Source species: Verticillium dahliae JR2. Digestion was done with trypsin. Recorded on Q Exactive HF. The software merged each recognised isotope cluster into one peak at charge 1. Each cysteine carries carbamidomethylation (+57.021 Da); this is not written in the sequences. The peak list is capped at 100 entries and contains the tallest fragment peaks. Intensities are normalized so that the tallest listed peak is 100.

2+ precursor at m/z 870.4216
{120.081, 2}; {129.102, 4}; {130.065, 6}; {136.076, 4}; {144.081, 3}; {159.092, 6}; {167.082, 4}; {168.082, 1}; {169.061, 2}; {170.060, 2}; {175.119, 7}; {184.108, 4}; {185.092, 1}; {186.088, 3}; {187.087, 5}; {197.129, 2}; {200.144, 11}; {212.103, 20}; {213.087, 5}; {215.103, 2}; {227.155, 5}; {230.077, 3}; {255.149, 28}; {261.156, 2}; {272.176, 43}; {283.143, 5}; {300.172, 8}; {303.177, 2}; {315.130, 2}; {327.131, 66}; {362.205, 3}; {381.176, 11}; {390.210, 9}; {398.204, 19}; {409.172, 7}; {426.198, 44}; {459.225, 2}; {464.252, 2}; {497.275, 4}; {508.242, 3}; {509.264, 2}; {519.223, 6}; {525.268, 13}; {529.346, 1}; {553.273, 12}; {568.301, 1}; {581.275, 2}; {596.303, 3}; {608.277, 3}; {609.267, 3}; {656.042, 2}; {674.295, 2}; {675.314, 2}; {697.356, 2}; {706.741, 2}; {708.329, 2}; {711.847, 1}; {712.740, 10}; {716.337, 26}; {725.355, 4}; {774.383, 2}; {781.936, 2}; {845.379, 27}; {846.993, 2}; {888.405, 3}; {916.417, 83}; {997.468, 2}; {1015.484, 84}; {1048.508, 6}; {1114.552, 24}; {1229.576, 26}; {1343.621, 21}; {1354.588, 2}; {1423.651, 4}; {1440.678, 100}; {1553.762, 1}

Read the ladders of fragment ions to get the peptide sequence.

The precursor has m/z 870.4216 and charge 2+, which gives a neutral mass of 1738.829 Da.

In the y series, reading runs from the C-terminus and begins at water plus a proton (19.018):
y1 175.119: +156.101 = R
y2 303.177: +128.058 = Q
y3 390.210: +87.033 = S
y4 553.273: +163.063 = Y
y5 716.337: +163.064 = Y
y6 845.379: +129.042 = E
y7 916.417: +71.038 = A
y8 1015.484: +99.067 = V
y9 1114.552: +99.068 = V
y10 1229.576: +115.024 = D
y11 1343.621: +114.045 = N
y12 1440.678: +97.057 = P
y13 1553.762: +113.084 = L/I
From: last y ion; to: whole peptide (MH+); difference: 186.07 = W

b ions in order from the N-terminus, measured from a proton (1.007):
b2 300.172: +299.165 = possibly L/I + W
b(n) 725.355: +425.183 = an unassigned stretch

Spectrum assigned to WLPNDVVAEYYSQR (calc. 1738.831 Da). Note that the steps do not separate L from I.

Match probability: 99%
Fragment matches: y1 175.119, y2 303.177, y3 390.210, y4 553.273, y5 716.337, y6 845.379, y7 916.417, y8 1015.484, y8^2 508.242, y9 1114.552, y10 1229.576, y11 1343.621, y12 1440.678, y13 1553.762, b2 300.172, b6 725.355, y8-H2O 997.468, y12-NH3 1423.651, b5-H2O 608.277, b5-NH3 609.267, b6-NH3 708.329, a2 272.176, internal PN-CO 184.108, internal PN 212.103, internal DV 215.103, internal ND 230.077, internal PND 327.131, internal PNDV 426.198, internal PNDVV 525.268, internal PNDVVA 596.303, Y immonium 136.076, W immonium 159.092